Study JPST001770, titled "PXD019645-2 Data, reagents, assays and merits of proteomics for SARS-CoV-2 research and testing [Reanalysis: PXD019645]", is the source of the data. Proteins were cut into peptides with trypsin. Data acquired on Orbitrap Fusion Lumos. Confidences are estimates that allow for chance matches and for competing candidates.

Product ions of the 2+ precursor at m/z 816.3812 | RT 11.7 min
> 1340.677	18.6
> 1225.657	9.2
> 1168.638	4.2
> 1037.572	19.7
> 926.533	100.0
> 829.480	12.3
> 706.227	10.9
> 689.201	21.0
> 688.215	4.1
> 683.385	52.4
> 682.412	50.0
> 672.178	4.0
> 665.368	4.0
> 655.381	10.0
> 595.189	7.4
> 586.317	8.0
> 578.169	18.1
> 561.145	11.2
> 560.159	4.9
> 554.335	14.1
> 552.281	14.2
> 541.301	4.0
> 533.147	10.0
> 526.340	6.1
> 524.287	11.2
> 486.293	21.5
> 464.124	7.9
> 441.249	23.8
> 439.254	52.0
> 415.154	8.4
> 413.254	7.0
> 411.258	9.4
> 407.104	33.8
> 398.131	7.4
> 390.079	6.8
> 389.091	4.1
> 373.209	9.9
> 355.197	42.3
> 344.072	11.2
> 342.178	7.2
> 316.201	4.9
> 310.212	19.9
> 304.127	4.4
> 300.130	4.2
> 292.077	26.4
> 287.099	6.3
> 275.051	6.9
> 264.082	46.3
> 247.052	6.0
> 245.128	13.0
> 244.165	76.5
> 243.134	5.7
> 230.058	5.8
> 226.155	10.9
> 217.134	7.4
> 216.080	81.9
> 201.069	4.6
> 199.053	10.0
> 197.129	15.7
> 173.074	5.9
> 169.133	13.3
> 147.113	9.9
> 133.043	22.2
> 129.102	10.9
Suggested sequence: C(+57.02)MDGNQPFPVLEPK
Confidence in the match: almost certain, 99%
Modified residues: carbamidomethylation on C1 | Molecular formula: C71H110N18O22S2 | Precursor mass error: -0.3 ppm | Bond coverage: 11 of 13 | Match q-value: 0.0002 | Observed mass: 1630.748 Da
Fragment ions: y1 (147.11) | y2 (244.17) | y3 (373.21) | y4 (486.29) | y6 (682.41) | y7 (829.48) | y8 (926.53) | y10 (1168.64) | y11 (1225.66) | y12 (1340.68) | b2 (292.08) | b3 (407.10) | b4 (464.12) | b5 (578.17) | b6 (706.23) | y1-H2O (129.10) | y2-H2O (226.16) | y3-H2O (355.20) | y9-NH3 (1037.57) | b3-H2O (389.09) | b5-H2O (560.16) | b5-NH3 (561.15) | b6-H2O (688.22) | b6-NH3 (689.20) | a1 (133.04) | a2 (264.08) | PV-CO internal (169.13) | PV internal (197.13) | PF-CO internal (217.13) | LE internal (243.13) | PF internal (245.13) | DGN internal (287.10) | GNQ internal (300.13) | PVL internal (310.21) | PFP internal (342.18) | DGNQ internal (415.15) | PVLE internal (439.25) | PFPV internal (441.25) | PFPVL internal (554.34)